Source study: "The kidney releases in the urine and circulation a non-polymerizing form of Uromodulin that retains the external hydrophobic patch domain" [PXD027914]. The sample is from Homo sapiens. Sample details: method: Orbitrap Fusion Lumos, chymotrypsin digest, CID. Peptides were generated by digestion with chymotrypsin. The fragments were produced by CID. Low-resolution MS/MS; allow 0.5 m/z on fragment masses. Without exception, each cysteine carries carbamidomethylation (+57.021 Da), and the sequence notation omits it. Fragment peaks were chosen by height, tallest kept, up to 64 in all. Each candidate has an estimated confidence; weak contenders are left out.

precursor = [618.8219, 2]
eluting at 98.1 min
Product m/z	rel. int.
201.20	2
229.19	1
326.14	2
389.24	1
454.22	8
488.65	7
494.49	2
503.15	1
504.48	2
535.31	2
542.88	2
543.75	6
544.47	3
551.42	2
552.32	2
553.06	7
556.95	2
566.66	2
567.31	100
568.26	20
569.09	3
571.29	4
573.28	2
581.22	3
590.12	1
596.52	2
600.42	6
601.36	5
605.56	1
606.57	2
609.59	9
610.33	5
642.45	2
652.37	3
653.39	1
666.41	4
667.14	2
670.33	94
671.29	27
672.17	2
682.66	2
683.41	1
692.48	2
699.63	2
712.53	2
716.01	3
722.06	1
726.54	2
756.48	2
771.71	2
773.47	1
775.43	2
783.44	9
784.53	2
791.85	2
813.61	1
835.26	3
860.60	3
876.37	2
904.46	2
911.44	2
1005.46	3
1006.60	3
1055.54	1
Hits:
- TMPQLVLQGSY - 99%
Chemical formula: C55H89N13O17S; Mass error: +5.8 ppm; Share of listed intensity explained: 70%; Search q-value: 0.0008; Source protein: Angiotensinogen (AGT, P01019); Protein positions: 371-381; Protein's organism: Homo sapiens; Order not shown by the fragments: T1-L5, G9-S10
Fragment assignments:
y5: 567.31
b6: 670.33
b6 M+1: 671.29
y5 M+1: 568.26
p-H2O++: 609.59
b7: 783.44
y4: 454.22
b5: 571.29
y6: 666.41
b6-H2O: 652.37
a6: 642.45
y3: 326.14
b7 M+1: 784.53
b10: 1055.54